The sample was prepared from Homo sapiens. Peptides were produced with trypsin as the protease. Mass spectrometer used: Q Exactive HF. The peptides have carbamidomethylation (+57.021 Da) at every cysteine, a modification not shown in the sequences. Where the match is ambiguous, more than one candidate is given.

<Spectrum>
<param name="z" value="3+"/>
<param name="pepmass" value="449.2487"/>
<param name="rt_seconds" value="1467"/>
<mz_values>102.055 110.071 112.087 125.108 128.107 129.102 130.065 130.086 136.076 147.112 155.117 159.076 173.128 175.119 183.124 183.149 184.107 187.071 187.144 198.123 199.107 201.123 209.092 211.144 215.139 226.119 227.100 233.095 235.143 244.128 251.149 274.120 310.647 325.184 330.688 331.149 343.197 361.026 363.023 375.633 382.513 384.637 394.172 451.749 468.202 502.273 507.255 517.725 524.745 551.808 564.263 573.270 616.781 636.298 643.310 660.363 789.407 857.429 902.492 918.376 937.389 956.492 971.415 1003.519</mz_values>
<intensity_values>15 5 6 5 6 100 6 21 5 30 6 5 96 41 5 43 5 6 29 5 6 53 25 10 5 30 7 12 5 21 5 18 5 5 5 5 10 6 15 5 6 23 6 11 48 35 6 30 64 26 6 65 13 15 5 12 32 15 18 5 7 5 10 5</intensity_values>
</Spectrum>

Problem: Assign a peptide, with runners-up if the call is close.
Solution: SLSRLEEEGVVK - high

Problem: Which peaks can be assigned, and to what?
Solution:
mz,ion
102.055,immonium E
112.087,immonium R-NH3
129.102,y1-H2O
130.086,y1-NH3
147.112,y1
173.128,y3 2+
201.123,b2
330.688,y6 2+
451.749,y8 2+
660.363,y6
789.407,y7
902.492,y8

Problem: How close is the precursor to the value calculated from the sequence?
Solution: From the calculated m/z, 449.2489, an error of -0.5 ppm follows.

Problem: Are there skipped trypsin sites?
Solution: It contains 1, located after R4.